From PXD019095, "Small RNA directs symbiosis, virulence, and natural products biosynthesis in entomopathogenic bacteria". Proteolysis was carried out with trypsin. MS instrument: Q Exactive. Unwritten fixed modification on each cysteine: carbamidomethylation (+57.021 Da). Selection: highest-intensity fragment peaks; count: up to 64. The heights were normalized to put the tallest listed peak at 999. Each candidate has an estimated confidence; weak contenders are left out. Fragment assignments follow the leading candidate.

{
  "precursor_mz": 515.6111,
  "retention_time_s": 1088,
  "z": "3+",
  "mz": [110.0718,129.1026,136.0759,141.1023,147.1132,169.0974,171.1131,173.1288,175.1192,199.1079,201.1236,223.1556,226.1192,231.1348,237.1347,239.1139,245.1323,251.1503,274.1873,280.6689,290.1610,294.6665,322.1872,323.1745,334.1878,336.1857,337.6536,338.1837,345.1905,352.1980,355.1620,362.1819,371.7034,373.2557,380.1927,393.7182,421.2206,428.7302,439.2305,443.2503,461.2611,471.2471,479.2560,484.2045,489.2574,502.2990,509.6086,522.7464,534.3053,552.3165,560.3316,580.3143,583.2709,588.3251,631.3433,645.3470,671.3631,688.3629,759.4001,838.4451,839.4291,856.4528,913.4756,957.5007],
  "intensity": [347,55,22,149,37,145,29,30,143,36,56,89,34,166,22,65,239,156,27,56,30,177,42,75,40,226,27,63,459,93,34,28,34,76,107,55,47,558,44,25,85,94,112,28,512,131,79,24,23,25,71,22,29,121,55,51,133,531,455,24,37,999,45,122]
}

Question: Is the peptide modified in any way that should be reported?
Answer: No, nothing to report.

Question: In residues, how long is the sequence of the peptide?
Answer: Peptide length = 14 residues.

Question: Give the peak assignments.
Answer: {"y1+": 175.1192, "y2+": 274.1873, "y3+": 373.2557, "y4+": 502.2990, "y5+": 631.3433, "y6+": 688.3629, "y7+": 759.4001, "y8+": 856.4528, "y8++": 428.7302, "y9+": 957.5007, "y9++": 479.2560, "b2+": 251.1503, "b3+": 352.1980, "b4+": 489.2574, "b4++": 245.1323, "b5+": 588.3251, "b5++": 294.6665, "b6++": 345.1905, "b7++": 393.7182, "y8-H2O+": 838.4451, "b3-H2O+": 334.1878, "b4-H2O+": 471.2471, "b6-H2O+": 671.3631, "b6-H2O++": 336.1857, "a2+": 223.1556, "a4+": 461.2611, "a5+": 560.3316, "prec-H2O+++": 509.6086, "internal PA-CO": 141.1023, "internal PA": 169.0974, "internal TP-CO": 171.1131, "internal VT-CO": 173.1288, "internal TP": 199.1079, "internal VT": 201.1236, "internal PAG": 226.1192, "internal HV": 237.1347, "internal TH": 239.1139, "internal THV": 338.1837, "internal PAGE": 355.1620, "internal THVT": 439.2305, "internal PAGEE": 484.2045, "internal PAGEEV": 583.2709, "imm H": 110.0718}

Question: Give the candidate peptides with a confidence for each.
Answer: HLTHVTPAGEEVVR
Estimated confidence: 99%
Also possible: none close

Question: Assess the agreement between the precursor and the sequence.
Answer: Since the calculated m/z is 515.6108, the error works out to +0.5 ppm.